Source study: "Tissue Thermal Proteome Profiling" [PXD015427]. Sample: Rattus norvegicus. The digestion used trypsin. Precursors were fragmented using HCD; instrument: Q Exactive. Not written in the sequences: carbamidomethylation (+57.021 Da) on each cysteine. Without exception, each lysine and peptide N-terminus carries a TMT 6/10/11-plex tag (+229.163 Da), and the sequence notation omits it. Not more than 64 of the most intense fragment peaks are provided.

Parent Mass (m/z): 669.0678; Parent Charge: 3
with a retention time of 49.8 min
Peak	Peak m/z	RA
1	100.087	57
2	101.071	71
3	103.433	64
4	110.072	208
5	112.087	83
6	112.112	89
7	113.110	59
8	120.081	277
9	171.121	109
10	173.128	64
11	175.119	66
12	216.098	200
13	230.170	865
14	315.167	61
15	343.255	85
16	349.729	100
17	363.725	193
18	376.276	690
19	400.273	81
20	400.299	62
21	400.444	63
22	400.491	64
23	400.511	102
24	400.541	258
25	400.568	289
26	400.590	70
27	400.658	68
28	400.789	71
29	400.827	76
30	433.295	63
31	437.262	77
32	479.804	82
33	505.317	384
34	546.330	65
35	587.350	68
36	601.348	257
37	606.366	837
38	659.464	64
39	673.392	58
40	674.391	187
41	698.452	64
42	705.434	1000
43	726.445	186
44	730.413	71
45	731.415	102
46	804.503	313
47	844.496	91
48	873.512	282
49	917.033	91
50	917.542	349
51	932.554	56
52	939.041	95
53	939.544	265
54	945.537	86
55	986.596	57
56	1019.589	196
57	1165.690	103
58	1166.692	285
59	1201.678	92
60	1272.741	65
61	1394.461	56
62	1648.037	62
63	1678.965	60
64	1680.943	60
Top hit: RQP[Oxidation]VFISQVVTEK, 70%
Measured neutral mass: 2004.182 Da
Peak labels:
m/z 376.276: y1
m/z 505.317: y2
m/z 606.366: y3
m/z 705.434: y4
m/z 804.503: y5
m/z 932.554: y6
m/z 1019.589: y7
m/z 726.445: b4
m/z 363.725: b4++
m/z 873.512: b5
m/z 437.262: b5++
m/z 986.596: b6
m/z 1201.678: b8
m/z 601.348: b8++
m/z 698.452: a4
m/z 216.098: internal SQ
m/z 315.167: internal SQV
m/z 101.071: imm Q
m/z 112.087: imm R-NH3
m/z 120.081: imm F
m/z 230.170: intact tag